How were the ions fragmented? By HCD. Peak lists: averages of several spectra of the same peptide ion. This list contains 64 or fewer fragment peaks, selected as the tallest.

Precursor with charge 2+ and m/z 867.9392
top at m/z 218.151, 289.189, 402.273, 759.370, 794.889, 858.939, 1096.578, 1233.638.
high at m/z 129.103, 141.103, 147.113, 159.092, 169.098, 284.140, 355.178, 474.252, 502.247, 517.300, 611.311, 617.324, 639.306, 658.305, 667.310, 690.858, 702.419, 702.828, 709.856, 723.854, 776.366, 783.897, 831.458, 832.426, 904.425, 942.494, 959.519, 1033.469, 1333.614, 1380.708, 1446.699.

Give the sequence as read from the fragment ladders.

Neutral mass 1733.864 Da (precursor m/z 867.9392, 2+).

In the y series, reading runs from the C-terminus and begins at water plus a proton (19.018):
y1 147.113: +128.095 = K
y2 218.151: +71.038 = A
y3 289.189: +71.038 = A
y4 402.273: +113.084 = L/I
y5 517.300: +115.027 = D
y7 702.419: +185.119 = a gap that may be G + K (this step gives no order)
y8 831.458: +129.039 = E
y9 959.519: +128.061 = Q
y10 1096.578: +137.059 = H
y11 1233.638: +137.060 = H
y12 1380.708: +147.070 = F
Final y -> MH+: 354.16 = a gap (residues unknown)

b series, read from the N-terminus, starting from a proton (1.007):
b2 169.098: +168.091 = a gap that may be A + P (this step gives no order)
b3 355.178: +186.080 = W
b4 502.247: +147.069 = F
b5 639.306: +137.059 = H
b6 776.366: +137.060 = H
b7 904.425: +128.059 = Q
b8 1033.469: +129.044 = E
b? 1333.614: +300.145 = a gap (residues unknown)
b? 1446.699: +113.085 = L/I
Difference between MH+ less water and the last b ion: 270.16 = a gap that may be N + R (this step gives no order)

Combined: [gap 168.091]WFHHQE[gap 185.119]DLAAK. These steps give only the mass of each gap. Read L as L or I.

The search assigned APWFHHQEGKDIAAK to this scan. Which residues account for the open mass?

AP accounts for the 168.091 gap (calc. 168.090).
GK accounts for the 185.119 gap (calc. 185.116).
The whole peptide comes to 1733.864 Da, against 1733.864 measured.

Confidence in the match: very strong
Peak identities:
858.94: precursor-H2O^2
1096.58: y10
289.19: y3
794.89: b14^2
402.27: y4
759.37: b13^2
218.15: y2
1233.64: y11
783.90: y13^2
832.43: y14^2
690.86: y12^2
639.31: b5
355.18: b3
667.31: b11^2
1333.61: b11
129.10: y1-H2O
617.32: y11^2
159.09: imm. W
147.11: y1
776.37: b6
169.10: b2
723.85: b12^2
141.10: a2
959.52: y9
1033.47: b8
1380.71: y12
502.25: b4
831.46: y8
702.42: y7
517.30: y5
611.31: a5
1446.70: b12
942.49: y9-NH3
904.43: b7
658.31: b11-H2O^2
284.14: int PW
474.25: a4